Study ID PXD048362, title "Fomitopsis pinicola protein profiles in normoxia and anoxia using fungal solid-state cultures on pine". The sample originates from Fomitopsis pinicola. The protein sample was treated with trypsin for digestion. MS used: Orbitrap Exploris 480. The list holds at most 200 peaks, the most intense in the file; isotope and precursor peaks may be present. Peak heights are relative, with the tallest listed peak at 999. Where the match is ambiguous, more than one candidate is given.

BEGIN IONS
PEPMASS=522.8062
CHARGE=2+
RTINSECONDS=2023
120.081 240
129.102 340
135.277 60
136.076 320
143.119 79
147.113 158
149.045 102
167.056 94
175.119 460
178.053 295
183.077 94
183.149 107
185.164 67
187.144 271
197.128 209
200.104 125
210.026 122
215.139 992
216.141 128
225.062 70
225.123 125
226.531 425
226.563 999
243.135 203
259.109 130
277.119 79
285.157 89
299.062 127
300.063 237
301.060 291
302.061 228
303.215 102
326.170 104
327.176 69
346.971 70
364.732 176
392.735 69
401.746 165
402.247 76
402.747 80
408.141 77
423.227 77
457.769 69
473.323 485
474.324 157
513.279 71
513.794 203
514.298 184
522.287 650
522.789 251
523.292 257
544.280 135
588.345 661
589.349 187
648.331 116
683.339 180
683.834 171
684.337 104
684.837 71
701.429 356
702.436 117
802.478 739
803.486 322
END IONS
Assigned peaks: 175.12 y1, 303.22 y2, 473.32 y4, 588.35 y5, 701.43 y6, 802.48 y7, 401.75 y7(2+), 243.14 b2, 392.74 y7-H2O(2+), 225.12 b2-H2O, 326.17 b3-H2O, 215.14 a2, 513.79 p-H2O(2+), 216.14 a2 13C, 402.25 y7(2+) 13C, 474.32 y4 13C, 514.30 p-H2O(2+) 13C, 589.35 y5 13C, 702.44 y6 13C, 803.49 y7 13C
Candidate peptides: {"ELTLDGIKR": "99%"}
PTMs: none; Calculated mass: 1043.5975 Da; Backbone bonds with an ion: 6 of 8; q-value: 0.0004; Precursor neutral mass: 1043.598 Da; Stretches of unproven order: E1-L2, G6-I7